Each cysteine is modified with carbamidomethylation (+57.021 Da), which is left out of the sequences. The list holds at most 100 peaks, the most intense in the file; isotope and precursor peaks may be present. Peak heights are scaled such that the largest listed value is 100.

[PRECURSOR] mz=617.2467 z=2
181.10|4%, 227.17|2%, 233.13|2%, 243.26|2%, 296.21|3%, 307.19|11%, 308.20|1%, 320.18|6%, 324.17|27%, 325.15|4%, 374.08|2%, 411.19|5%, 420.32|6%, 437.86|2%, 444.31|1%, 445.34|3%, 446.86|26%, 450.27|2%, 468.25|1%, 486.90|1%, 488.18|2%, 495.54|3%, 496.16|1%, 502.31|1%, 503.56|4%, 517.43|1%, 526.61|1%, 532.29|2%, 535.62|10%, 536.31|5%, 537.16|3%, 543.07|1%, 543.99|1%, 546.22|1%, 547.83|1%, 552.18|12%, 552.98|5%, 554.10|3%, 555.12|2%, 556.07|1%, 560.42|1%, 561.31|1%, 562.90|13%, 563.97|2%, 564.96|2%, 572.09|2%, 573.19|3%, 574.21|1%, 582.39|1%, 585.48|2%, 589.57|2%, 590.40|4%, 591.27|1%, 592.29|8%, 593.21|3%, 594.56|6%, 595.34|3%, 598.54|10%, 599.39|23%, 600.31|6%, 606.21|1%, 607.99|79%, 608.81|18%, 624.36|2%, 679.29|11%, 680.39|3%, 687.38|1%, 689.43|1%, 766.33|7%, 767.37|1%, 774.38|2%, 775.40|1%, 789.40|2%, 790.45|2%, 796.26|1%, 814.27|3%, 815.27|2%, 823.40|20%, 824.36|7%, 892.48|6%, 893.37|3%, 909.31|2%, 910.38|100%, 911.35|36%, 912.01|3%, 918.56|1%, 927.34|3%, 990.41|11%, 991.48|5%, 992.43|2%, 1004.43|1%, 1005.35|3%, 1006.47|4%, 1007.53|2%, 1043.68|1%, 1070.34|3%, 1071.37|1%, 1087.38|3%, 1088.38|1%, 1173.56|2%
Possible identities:
1. YCSGSSGDICK [confident, 99%]
Mods: only the fixed ones
Elemental formula: C48H76N14O20S2
Calculated monoisotopic mass: 1232.4802 Da
Error: -1.1 ppm
Share of listed intensity explained: 61%
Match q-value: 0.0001
Observed mass: 1232.479 Da
Residues the ladder does not order: G7-D8
Matched peaks: 307.19 y2; 420.32 y3; 592.29 y5; 679.29 y6; 766.33 y7; 823.40 y8; 910.38 y9; 535.62 y10++; 324.17 b2; 411.19 b3; 814.27 b8; 927.34 b9; 1087.38 b10; 892.48 y9-H2O; 446.86 y9-H2O++; 296.21 a2; 607.99 precursor-H2O++; 593.21 y5 M+1; 680.39 y6 M+1; 767.37 y7 M+1; 815.27 b8 M+1; 824.36 y8 M+1; 911.35 y9 M+1; 1088.38 b10 M+1

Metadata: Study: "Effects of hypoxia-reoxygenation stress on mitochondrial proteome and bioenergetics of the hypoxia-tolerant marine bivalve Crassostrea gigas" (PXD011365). Sample organism: Magallana gigas. The sample: material: gill mitochondria; extract: phosphoprotein-enriched mitochondrial proteins. The peptides result from digestion with trypsin. The technique used to fragment the peptides was CID. Fragment tolerance: 0.5 m/z.